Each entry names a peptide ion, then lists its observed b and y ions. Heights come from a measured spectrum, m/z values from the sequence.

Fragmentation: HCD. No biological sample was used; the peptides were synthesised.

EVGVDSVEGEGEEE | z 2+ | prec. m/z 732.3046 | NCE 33
148.06	999	y1
229.12	173	b2
277.10	405	y2
286.14	248	b3
385.21	118	b4
463.17	65	y4
500.24	67	b5
587.27	199	b6
649.23	133	y6
686.34	117	b7
815.38	64	b8
872.40	60	b9
1187.51	45	b12

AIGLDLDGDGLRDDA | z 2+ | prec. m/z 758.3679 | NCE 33
185.13	625	b2
242.15	887	b3
409.69	64	y8 2+
470.26	187	b5
476.21	163	y4
646.32	636	y6
761.34	125	y7
818.36	936	y8
933.39	931	y9
1046.47	449	y10
1161.50	999	y11
1274.59	83	y12
1331.61	836	y13

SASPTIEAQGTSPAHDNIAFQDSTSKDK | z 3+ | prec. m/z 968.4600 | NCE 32
147.11	100	y1
159.08	796	b2
246.11	312	b3
262.14	152	y2
390.23	141	y3
444.21	147	b5
477.27	240	y4
528.25	137	y9 2+
557.29	77	b6
578.31	93	y5
665.35	561	y6
780.37	360	y7
803.38	161	y14 2+
887.42	999	y16 2+
908.43	221	y8
930.94	89	y17 2+
942.45	122	b10
981.46	90	y18 2+
1009.97	641	y19 2+
1055.50	440	y9
1074.00	203	y20 2+
1109.52	669	y21 2+
1126.54	558	y10
1174.04	514	y22 2+
1230.59	224	y23 2+
1239.62	193	y11
1281.11	202	y24 2+
1321.62	112	b26 2+
1329.64	146	y25 2+
1353.66	233	y12
1468.69	239	y13
1773.84	115	y16